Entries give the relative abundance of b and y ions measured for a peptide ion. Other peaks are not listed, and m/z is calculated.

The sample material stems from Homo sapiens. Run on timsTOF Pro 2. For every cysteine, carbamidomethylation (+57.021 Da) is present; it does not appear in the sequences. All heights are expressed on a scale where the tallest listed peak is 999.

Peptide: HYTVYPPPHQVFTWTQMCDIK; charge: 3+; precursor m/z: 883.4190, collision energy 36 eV
(301.130,575) b2+
(381.184,944) b6++
(429.711,972) b7++
(501.246,999) b4+
(610.796,746) b10++
(660.330,678) b11++
(664.309,650) b5+
(665.302,438) y10++
(733.864,609) b12++
(778.865,917) y12++
(794.354,280) y6+
(858.414,493) b7+
(877.428,924) b14++
(895.921,944) y14++
(927.952,766) b15++
(944.448,513) y15++
(992.974,766) y16++
(1074.506,890) y17++
(1092.526,445) b9+
(1174.564,780) y19++
(1256.095,404) y20++
(1329.597,493) y10+
(1428.665,370) y11+

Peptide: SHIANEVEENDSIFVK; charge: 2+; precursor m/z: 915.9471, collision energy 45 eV
(225.098,359) b2+
(338.182,345) b3+
(409.219,489) b4+
(523.262,999) b5+
(652.305,560) b6+
(708.393,402) y6+
(751.373,226) b7+
(822.436,165) y7+
(880.416,151) b8+
(951.478,291) y8+
(1009.458,392) b9+
(1080.521,198) y9+
(1179.589,266) y10+
(1422.675,180) y12+

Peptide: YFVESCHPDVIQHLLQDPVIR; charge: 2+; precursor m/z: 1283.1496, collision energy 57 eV
(484.324,719) y4+
(626.282,84) b5+
(727.410,999) y6+
(840.494,700) y7+
(923.372,448) b7+
(1218.695,233) y10+
(1642.927,318) y14+